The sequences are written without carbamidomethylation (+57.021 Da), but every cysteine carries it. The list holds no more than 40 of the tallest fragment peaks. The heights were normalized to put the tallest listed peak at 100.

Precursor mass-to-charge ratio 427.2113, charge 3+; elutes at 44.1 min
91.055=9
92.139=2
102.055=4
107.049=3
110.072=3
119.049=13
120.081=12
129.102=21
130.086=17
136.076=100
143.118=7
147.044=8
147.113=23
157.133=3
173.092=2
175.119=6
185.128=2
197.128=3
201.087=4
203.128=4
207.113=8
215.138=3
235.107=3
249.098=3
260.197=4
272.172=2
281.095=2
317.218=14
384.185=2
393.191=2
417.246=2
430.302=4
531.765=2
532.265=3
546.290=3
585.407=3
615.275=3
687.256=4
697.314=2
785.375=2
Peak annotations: 102.06 -> immonium E, 129.10 -> y1-18, 130.09 -> y1-17, 136.08 -> immonium Y, 147.11 -> y1, 157.13 -> internal IA-28, 173.09 -> internal AE-28, 185.13 -> internal IA, 201.09 -> internal AE, 207.11 -> a2, 235.11 -> b2, 260.20 -> y2, 317.22 -> y3, 393.19 -> y7-18^2, 430.30 -> y4, 687.26 -> b6, 785.38 -> y7-18
Hits: {"YAEIADYIGLK with an aluminium ion in place of three protons (+23.958 Da) (unlocalised)": 0.90}
Protein match: Aldehyde-alcohol dehydrogenase (Cthe_0423, A3DCI2)
Residues: 782-792
Organism: Acetivibrio thermocellus

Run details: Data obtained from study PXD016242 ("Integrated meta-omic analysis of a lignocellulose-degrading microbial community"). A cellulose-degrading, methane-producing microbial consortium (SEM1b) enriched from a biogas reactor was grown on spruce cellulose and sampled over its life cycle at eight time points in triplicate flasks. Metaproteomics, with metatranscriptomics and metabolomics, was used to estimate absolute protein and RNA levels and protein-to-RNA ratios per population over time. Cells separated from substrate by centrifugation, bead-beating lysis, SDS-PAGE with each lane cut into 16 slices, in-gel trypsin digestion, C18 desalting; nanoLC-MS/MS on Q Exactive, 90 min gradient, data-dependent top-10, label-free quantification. Sample details: organism: SEM1b microbial consortium (Ruminiclostridium thermocellum, Coprothermobacter proteolyticus, Methanothermobacter thermautotrophicus and others); material: cells from culture; medium: spruce cellulose medium; time: 23 h. The peptides result from digestion with trypsin. Instrument used: Q Exactive. Fragmentation used: HCD.